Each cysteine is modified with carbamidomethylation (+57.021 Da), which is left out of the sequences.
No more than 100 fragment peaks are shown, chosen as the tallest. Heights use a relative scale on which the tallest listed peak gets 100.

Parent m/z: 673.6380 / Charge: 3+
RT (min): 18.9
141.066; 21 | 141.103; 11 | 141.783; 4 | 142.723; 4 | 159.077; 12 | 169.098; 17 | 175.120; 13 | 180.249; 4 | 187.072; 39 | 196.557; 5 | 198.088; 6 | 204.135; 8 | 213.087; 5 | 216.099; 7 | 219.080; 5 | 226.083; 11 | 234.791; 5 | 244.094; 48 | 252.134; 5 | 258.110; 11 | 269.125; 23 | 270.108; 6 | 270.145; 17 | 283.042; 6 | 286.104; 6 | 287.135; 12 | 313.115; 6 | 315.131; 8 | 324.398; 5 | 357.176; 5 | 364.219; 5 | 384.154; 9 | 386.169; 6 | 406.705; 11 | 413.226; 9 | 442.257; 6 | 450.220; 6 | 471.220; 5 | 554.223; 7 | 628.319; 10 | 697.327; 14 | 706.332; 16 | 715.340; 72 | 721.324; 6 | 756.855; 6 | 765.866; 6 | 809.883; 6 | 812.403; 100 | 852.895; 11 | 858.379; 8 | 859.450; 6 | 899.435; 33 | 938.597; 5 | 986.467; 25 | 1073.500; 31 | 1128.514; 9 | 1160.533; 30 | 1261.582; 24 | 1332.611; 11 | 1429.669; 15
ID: AN(deam)GASSTPATSSSSPSSQTHR (very likely)
Formula: C78H127N27O36
Matched intensity: 66%
Cleavages seen: 15 of 20
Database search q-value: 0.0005
Protein match: Perilipin (PLIN2, A0A671YVB0)
Protein positions: 411-431
Observed mass: 2017.892 Da
Explained peaks: 141.103 [internal PA-28], 159.077 [a2], 169.098 [internal PA], 175.120 [y1], 187.072 [b2], 216.099 [a3], 226.083 [b3-18], 244.094 [b3], 252.134 [internal TPA-18], 270.145 [internal TPA], 287.135 [a4], 315.131 [b4], 357.176 [internal STPA], 384.154 [b5-18], 406.705 [y7^2], 413.226 [y3], 450.220 [y8^2], 628.319 [y5], 706.332 [y14-18^2], 756.855 [y15-18^2], 765.866 [y15^2], 812.403 [y7], 852.895 [y17^2], 899.435 [y8], 986.467 [y9], 1073.500 [y10], 1160.533 [y11], 1261.582 [y12], 1332.611 [y13], 1429.669 [y14]

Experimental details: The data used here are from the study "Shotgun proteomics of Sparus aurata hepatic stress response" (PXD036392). Material from Sparus aurata was analysed. Experimental condition: material: liver; trial: net handling; time: 45 days. Protease used: trypsin. Note that the instrument was Q Exactive.